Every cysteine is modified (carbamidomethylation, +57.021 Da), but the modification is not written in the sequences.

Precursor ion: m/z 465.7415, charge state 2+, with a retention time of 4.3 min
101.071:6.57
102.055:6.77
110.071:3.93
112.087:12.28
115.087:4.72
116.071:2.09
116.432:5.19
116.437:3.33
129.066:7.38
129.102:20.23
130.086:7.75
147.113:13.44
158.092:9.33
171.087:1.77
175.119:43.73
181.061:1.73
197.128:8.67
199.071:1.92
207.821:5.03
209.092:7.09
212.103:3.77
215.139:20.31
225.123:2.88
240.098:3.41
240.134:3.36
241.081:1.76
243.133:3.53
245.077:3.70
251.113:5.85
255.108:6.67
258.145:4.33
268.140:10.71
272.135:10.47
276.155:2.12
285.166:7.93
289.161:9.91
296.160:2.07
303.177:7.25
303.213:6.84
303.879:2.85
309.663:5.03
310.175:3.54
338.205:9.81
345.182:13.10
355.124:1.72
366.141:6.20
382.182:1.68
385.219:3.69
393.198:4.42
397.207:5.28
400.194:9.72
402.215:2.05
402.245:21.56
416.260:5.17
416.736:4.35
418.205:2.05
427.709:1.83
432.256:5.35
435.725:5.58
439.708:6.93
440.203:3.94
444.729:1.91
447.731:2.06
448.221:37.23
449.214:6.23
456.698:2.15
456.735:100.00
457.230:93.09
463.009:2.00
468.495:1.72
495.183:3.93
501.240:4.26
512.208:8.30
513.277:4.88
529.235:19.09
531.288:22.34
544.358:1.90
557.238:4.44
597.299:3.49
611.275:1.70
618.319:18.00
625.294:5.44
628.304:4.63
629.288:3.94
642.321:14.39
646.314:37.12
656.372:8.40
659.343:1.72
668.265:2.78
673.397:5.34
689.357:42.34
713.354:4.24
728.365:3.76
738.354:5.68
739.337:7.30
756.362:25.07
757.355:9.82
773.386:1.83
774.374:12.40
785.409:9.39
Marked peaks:
175.119	y1
289.161	y2
402.245	y3
531.288	y4
646.314	y5
285.166	b2
400.194	b3
529.235	b4
642.321	b5
756.362	b6
158.092	y1-NH3
272.135	y2-NH3
385.219	y3-NH3
513.277	y4-H2O
628.304	y5-H2O
629.288	y5-NH3
393.198	y6-NH3++
268.140	b2-NH3
382.182	b3-H2O
512.208	b4-NH3
625.294	b5-NH3
738.354	b6-H2O
739.337	b6-NH3
101.071	a1
501.240	a4
728.365	a6
456.735	prec-H2O++
457.230	prec-NH3++
215.139	internal-EL-CO
225.123	internal-EL-H2O
243.133	internal-EL
245.077	internal-DE
102.055	imm(E)
112.087	imm(R-NH3)
ID: QRDELNR (prob. 0.65)
Precursor neutral mass: 929.468 Da

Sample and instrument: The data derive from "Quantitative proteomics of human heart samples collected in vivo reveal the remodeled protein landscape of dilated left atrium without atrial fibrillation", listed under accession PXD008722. The sample derives from Homo sapiens. Experimental condition: material: right atrium biopsy; clinical group: mitral valve regurgitation; fraction: 5. Proteolysis: trypsin. Recorded with HCD fragmentation (instrument: Q Exactive).